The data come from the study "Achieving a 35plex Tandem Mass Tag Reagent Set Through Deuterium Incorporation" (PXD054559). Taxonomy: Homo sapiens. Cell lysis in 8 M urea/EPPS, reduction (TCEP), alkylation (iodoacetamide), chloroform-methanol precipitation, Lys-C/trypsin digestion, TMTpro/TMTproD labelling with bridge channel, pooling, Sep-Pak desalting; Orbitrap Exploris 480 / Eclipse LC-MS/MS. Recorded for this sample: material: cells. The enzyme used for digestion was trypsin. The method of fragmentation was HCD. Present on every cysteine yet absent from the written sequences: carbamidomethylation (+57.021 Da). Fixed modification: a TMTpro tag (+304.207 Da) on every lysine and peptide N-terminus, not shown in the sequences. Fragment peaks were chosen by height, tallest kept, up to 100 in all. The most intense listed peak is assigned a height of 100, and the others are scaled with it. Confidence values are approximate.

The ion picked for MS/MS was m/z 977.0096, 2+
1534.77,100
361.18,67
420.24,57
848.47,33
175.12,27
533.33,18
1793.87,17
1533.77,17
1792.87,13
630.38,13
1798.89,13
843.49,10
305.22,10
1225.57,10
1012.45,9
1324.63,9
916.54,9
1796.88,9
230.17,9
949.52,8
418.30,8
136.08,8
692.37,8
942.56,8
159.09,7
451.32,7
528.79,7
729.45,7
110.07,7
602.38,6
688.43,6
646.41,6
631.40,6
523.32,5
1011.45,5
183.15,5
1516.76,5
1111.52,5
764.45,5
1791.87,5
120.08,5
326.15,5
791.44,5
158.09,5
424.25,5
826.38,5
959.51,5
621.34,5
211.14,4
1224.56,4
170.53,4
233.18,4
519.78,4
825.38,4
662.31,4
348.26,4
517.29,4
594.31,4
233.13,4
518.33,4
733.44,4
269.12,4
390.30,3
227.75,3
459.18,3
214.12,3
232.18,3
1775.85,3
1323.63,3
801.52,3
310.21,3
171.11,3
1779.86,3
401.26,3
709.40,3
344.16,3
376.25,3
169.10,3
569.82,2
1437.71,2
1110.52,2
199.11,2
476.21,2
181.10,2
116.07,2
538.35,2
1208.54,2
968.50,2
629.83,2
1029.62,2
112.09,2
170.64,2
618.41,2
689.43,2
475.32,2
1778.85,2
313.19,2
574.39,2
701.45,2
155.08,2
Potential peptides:
  DPIVNVWYSVN[Deamidated]GER [99%]
Matched intensity: 39%; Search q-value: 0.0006; Organism: Homo sapiens; Residues the ladder does not order: S9-V10, G12-E13
Annotation: 361.18 y3+, 420.24 b1+, 175.12 y1+, 1533.77 y13+, 630.38 b3+, 843.49 b5+, 305.22 cleaved tag, 136.08 imm Y, 942.56 b6+, 159.09 imm W, 729.45 b4+, 602.38 a3+, 523.32 PIVNV internal, 1011.45 y8+, 158.09 y1-NH3+, 424.25 PIVN internal, 1224.56 y10+, 825.38 y7+, 662.31 y6+, 517.29 b2+, 459.18 y4-NH3+, 1323.63 y11+, 310.21 PIV internal, 709.40 PIVNVW internal, 344.16 y3-NH3+, 1110.52 y9+, 476.21 y4+, 968.50 parent-NH3++, 112.09 imm R-NH3, 313.19 VNV internal, 701.45 a4+